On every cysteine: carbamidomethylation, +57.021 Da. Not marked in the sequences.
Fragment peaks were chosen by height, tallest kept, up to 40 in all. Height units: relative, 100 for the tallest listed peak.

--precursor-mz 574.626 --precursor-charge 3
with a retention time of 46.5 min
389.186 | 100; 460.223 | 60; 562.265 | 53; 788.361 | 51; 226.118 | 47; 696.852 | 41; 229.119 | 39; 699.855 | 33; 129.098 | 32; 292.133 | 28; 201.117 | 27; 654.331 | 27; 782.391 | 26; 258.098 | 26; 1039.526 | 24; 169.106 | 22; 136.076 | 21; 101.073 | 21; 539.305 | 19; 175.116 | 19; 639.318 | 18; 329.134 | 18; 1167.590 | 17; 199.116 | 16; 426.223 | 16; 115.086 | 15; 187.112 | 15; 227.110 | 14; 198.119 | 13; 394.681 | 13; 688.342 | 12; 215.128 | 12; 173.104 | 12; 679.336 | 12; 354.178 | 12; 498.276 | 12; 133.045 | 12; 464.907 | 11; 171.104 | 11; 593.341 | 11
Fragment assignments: 426.223 (y3 +NHR) | 539.305 (y4 +I) | 654.331 (y5 +D) | 782.391 (y6 +Q) | 1039.526 (y9 +GSI) | 1167.590 (y10 +Q) | 696.852 (y12^2 +PQ) | 464.907 (y12^3) | 229.119 (b2 +ID) | 639.318 (y11-H2O^2) | 688.342 (y12-NH3^2) | 354.178 (PQQ internal)
Putative IDs:
* IDTPQQGSIQDINHR	0.99
Modified residues: none
Elemental formula: C71H116N24O26
Calculated monoisotopic mass: 1720.8493 Da
Bond coverage: 8 of 14
Species: Homo sapiens
Order not shown by the fragments: I1-D2, P4-Q5, G7-I9, N13-R15

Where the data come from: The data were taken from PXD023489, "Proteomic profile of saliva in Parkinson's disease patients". The sample derives from Homo sapiens. Experimental condition: material: saliva. The proteins underwent trypsin digestion. Instrument of acquisition: Q Exactive.